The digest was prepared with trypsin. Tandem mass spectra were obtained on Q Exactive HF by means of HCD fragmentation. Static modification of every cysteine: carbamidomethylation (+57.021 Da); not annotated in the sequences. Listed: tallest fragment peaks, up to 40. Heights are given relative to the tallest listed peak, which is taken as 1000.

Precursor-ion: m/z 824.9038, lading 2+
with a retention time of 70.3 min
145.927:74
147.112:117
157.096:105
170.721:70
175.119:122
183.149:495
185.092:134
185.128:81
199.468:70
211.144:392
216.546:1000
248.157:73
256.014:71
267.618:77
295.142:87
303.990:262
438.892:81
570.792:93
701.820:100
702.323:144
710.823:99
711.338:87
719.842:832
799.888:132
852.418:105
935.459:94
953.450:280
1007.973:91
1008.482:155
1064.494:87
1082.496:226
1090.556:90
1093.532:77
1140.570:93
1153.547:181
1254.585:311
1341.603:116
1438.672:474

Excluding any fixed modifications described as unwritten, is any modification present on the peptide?
No, none to report.

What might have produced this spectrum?
PLPSTAETDFDNLTK
Reliability: very high, 99%
Could also be: -

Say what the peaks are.
y1 (147.112), PS-CO internal (157.096), a2 (183.149), PS internal (185.092), b2 (211.144), y2 (248.157), y13-H2O^2+ (710.823), y13-NH3^2+ (711.338), y13^2+ (719.842), y7 (852.418), y8-H2O (935.459), y8 (953.450), y9-H2O (1064.494), y9 (1082.496), y10 (1153.547), y11 (1254.585), y12 (1341.603), y13 (1438.672)

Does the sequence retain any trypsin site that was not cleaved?
None.

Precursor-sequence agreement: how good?
Taking 824.9069 as the calculated m/z, the error equals -3.7 ppm.